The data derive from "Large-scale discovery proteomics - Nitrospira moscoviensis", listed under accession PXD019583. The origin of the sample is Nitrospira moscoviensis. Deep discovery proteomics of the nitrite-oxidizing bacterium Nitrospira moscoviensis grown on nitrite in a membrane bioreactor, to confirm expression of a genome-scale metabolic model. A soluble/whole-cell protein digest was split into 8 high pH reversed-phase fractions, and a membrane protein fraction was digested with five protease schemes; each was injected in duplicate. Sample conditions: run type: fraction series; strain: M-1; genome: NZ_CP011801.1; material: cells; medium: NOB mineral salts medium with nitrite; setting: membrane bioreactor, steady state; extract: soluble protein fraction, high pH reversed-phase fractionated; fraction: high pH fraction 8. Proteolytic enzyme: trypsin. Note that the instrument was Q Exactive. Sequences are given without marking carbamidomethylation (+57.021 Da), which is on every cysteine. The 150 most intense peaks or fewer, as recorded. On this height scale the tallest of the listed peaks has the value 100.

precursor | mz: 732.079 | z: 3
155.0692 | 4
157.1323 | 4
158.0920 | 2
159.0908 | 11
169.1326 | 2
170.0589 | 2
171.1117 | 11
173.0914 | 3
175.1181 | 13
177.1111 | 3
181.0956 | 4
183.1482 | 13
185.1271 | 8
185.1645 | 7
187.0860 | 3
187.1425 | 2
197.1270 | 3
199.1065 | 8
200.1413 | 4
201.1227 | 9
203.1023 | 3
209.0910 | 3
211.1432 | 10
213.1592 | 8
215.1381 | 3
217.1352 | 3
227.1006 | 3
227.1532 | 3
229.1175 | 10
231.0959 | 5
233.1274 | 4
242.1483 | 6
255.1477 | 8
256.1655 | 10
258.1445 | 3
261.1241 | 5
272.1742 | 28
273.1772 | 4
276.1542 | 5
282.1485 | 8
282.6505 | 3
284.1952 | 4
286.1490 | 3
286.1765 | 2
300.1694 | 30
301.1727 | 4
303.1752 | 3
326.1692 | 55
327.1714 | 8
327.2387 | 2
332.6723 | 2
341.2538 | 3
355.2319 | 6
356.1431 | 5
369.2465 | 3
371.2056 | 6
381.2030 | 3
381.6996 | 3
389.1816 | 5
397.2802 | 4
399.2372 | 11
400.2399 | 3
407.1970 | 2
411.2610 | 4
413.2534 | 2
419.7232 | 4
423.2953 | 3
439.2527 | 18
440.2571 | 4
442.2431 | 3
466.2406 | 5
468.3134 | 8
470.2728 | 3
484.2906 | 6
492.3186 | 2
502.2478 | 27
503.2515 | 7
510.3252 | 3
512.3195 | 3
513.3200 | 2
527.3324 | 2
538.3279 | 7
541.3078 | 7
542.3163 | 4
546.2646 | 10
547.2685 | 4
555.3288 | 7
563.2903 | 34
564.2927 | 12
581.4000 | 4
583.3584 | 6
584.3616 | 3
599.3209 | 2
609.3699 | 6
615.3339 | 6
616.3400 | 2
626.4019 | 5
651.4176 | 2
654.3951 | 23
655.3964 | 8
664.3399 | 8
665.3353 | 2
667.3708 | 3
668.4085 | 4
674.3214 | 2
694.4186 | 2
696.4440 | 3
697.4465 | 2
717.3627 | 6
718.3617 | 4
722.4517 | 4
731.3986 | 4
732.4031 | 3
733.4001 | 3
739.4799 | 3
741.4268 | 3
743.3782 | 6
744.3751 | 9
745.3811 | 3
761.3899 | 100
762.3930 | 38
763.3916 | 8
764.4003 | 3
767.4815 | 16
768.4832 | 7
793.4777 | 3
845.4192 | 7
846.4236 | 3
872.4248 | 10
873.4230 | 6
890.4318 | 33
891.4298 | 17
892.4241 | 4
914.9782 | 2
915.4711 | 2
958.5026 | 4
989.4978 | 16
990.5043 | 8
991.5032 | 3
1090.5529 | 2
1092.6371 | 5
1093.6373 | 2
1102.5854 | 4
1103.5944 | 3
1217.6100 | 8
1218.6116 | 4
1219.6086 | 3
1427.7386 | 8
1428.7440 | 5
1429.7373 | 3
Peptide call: WLVLAALPIDLVEPTPYQR - 99%
Mods: none | Theoretical neutral mass: 2193.2198 Da | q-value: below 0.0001 | From protein: ParB-like N-terminal domain-containing protein (NITMOv2_0036, A0A0K2G6C6) | Residues: 66-84
Interpreted peaks:
* 157.1323 = int LA-CO
* 158.0920 = y1-NH3
* 159.0908 = imm. W
* 171.1117 = int PT-CO
* 175.1181 = y1
* 181.0956 = int PT-H2O
* 183.1482 = int LP-CO
* 185.1271 = int LA
* 185.1645 = int LV-CO
* 199.1065 = int PT
* 201.1227 = int ID-CO
* 209.0910 = int EP-H2O
* 211.1432 = int LP
* 213.1592 = int LV
* 227.1006 = int EP
* 229.1175 = int ID
* 233.1274 = int PY-CO
* 256.1655 = int LAA
* 261.1241 = int PY
* 272.1742 = a2
* 273.1772 = a2 isotope
* 282.1485 = y4++
* 282.6505 = y4++ isotope
* 284.1952 = int VLA
* 286.1490 = y2-NH3
* 300.1694 = b2
* 301.1727 = b2 isotope
* 303.1752 = y2
* 326.1692 = int PID
* 327.1714 = int PID isotope
* 332.6723 = y5++
* 355.2319 = int VLAA
* 369.2465 = int LAAL
* 381.2030 = y6++
* 389.1816 = int PYQ
* 397.2802 = int LVLA
* 399.2372 = b3
* 400.2399 = b3 isotope
* 439.2527 = int LPID
* 440.2571 = int LPID isotope
* 466.2406 = y3
* 512.3195 = b4
* 513.3200 = b4 isotope
* 546.2646 = y4-NH3
* 547.2685 = y4-NH3 isotope
* 563.2903 = y4
* 564.2927 = y4 isotope
* 583.3584 = b5
* 584.3616 = b5 isotope
* 626.4019 = a6
* 654.3951 = b6
* 655.3964 = b6 isotope
* 664.3399 = y5
* 739.4799 = a7
* 743.3782 = y6-H2O
* 761.3899 = y6
* 762.3930 = y6 isotope
* 763.3916 = y6 2nd isotope
* 764.4003 = y6 3rd isotope
* 767.4815 = b7
* 768.4832 = b7 isotope
* 872.4248 = y7-H2O
* 873.4230 = y7-H2O isotope
* 890.4318 = y7
* 891.4298 = y7 isotope
* 989.4978 = y8
* 990.5043 = y8 isotope
* 991.5032 = y8 2nd isotope
* 1092.6371 = b10
* 1093.6373 = b10 isotope
* 1102.5854 = y9
* 1103.5944 = y9 isotope
* 1217.6100 = y10
* 1218.6116 = y10 isotope
* 1219.6086 = y10 2nd isotope
* 1427.7386 = y12
* 1428.7440 = y12 isotope
* 1429.7373 = y12 2nd isotope